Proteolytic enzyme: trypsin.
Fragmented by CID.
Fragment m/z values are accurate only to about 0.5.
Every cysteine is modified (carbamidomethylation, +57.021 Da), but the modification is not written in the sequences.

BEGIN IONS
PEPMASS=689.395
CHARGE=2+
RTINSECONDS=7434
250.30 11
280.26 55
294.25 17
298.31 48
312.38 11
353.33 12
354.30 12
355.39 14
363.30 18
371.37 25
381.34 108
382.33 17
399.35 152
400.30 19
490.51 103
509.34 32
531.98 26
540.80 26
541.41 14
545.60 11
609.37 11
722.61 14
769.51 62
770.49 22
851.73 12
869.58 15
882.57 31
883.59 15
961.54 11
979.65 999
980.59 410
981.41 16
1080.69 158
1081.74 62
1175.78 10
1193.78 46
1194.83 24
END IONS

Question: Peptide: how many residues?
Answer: 13 residues in total.

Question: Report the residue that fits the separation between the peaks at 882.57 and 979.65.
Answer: Gap: 97.08 | Match: proline (P) | Residue mass: 97.05

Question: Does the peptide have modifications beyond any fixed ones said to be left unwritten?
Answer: No.

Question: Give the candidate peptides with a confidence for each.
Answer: SPLTPIIFGASFK [almost certain, 99%]

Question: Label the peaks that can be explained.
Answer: 280.26 (b3-H2O), 294.25 (y2), 298.31 (b3), 371.37 (a4), 381.34 (y3 or b4-H2O), 399.35 (b4), 400.30 (b4+i), 490.51 (y9^2), 509.34 (y5), 531.98 (y10-H2O^2), 540.80 (y10^2), 769.51 (y7), 770.49 (y7+i), 869.58 (b8), 882.57 (y8), 883.59 (y8+i), 979.65 (y9), 980.59 (y9+i), 1080.69 (y10), 1081.74 (y10+i), 1175.78 (y11-H2O), 1193.78 (y11), 1194.83 (y11+i)

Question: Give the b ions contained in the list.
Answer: b3, b4 and b8.

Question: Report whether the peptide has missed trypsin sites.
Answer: None.

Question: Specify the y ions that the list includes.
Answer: y2, y5, y7, y8, y9, y10 and y11.